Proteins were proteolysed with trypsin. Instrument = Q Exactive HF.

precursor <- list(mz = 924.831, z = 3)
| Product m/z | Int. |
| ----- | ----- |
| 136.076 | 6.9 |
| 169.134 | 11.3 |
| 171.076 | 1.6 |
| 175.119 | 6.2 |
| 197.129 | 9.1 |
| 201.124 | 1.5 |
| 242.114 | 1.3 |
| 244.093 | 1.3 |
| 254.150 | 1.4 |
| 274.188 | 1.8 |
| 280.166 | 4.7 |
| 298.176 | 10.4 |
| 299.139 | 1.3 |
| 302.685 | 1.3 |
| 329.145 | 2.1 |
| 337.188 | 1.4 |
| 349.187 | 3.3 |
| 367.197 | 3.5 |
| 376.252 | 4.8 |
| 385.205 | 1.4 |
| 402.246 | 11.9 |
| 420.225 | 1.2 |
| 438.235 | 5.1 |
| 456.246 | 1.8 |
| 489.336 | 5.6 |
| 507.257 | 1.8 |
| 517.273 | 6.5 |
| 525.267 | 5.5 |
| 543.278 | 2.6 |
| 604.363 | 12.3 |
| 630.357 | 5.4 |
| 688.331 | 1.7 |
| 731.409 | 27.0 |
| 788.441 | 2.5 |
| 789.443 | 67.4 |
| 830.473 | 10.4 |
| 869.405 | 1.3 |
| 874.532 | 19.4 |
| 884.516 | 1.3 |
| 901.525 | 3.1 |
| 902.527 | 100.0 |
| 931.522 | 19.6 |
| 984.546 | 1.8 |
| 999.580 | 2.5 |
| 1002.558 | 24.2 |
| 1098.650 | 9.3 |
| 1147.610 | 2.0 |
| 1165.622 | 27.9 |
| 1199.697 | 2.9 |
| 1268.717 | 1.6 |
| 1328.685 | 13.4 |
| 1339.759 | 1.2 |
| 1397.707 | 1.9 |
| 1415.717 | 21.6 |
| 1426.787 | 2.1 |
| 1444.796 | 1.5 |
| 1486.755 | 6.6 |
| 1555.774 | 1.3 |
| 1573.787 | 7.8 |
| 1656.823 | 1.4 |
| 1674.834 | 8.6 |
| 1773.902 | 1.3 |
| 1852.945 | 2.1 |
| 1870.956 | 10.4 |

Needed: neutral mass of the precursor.
The m/z less the proton mass (1.00728), all multiplied by 3, is 2771.471 Da.

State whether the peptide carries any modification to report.
Yes. On the peptide: a TMTpro tag on the N-terminus.

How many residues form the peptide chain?
23 amino acid residues.

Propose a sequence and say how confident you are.
[TMTpro]-ALDQGIPVTSASYYATVTLDQVR, 0.99

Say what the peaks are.
136.076 -> imm Y | 169.134 -> internal-PV-CO | 175.119 -> y1 | 197.129 -> internal-PV | 201.124 -> internal-VT | 244.093 -> internal-DQ | 274.188 -> y2 | 280.166 -> internal-PVT-H2O | 298.176 -> internal-PVT | 376.252 -> b1 | 385.205 -> internal-PVTS | 402.246 -> y3 | 456.246 -> internal-LDQV | 489.336 -> b2 | 517.273 -> y4 | 543.278 -> internal-PVTSAS | 604.363 -> b3 | 630.357 -> y5 | 731.409 -> y6 | 789.443 -> b5 | 830.473 -> y7 | 874.532 -> a6 | 884.516 -> b6-H2O | 902.527 -> b6 | 931.522 -> y8 | 984.546 -> y9-H2O | 999.580 -> b7 | 1002.558 -> y9 | 1098.650 -> b8 | 1147.610 -> y10-H2O | 1165.622 -> y10 | 1199.697 -> b9 | 1268.717 -> b10-H2O | 1328.685 -> y11 | 1339.759 -> b11-H2O | 1397.707 -> y12-H2O | 1415.717 -> y12 | 1426.787 -> b12-H2O | 1444.796 -> b12 | 1486.755 -> y13 | 1555.774 -> y14-H2O | 1573.787 -> y14 | 1656.823 -> y15-H2O | 1674.834 -> y15 | 1773.902 -> y16 | 1852.945 -> y17-H2O | 1870.956 -> y17

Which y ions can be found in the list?
y1, y2, y3, y4, y5, y6, y7, y8, y9, y10, y11, y12, y13, y14, y15, y16 and y17.

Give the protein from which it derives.
Queuosine 5'-phosphate N-glycosylase/hydrolase (Qng1, A6KAK3), residues 109 to 131.

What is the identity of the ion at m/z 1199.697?
That peak, m/z 1199.697, is b9: the first 9 residues (ALDQGIPVT), charge 1+.

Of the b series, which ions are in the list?
b1, b2, b3, b5, b6, b7, b8, b9 and b12.